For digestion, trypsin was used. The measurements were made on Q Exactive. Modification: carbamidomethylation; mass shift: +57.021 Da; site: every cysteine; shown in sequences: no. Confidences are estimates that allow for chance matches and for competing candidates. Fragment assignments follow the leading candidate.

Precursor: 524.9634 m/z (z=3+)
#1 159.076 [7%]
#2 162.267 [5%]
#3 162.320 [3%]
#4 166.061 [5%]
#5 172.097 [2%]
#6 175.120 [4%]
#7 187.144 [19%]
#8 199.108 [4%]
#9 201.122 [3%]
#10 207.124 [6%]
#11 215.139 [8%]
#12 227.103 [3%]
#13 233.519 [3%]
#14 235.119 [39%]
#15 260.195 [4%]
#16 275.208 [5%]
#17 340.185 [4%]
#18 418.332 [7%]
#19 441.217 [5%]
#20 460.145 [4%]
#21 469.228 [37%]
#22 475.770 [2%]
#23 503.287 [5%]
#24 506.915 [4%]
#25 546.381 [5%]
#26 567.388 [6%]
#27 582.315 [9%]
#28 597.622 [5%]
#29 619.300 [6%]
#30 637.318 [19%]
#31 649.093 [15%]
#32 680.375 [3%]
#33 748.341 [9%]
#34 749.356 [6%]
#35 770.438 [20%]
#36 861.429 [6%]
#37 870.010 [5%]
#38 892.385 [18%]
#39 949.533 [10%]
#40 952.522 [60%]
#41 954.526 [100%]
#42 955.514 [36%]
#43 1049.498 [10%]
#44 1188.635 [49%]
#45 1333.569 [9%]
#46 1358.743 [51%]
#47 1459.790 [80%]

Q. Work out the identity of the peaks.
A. y2 260.195 | y4 503.287 | y7 770.438 | y9 954.526 | y11 1188.635 | y13 1358.743 | y14 1459.790 | b2 215.139 | a2 187.144 | internal TG 159.076 | internal PH-CO 207.124 | internal PH 235.119

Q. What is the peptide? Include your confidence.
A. ITGLPHPSPAVENLK (0.95)

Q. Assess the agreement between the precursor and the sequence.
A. The theoretical value, m/z 524.9630, yields a relative error of +0.8 ppm.

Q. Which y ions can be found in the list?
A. y2, y4, y7, y9, y11, y13 and y14.

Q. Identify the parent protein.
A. Uncharacterized protein rab11fip5b isoform X1 (rab11fip5b, A0A6P6QT71, Carassius auratus), residues 304 to 318.

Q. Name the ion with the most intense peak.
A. The ion y9 accounts for m/z 954.526: the last 9 residues (PSPAVENLK), charge 1+.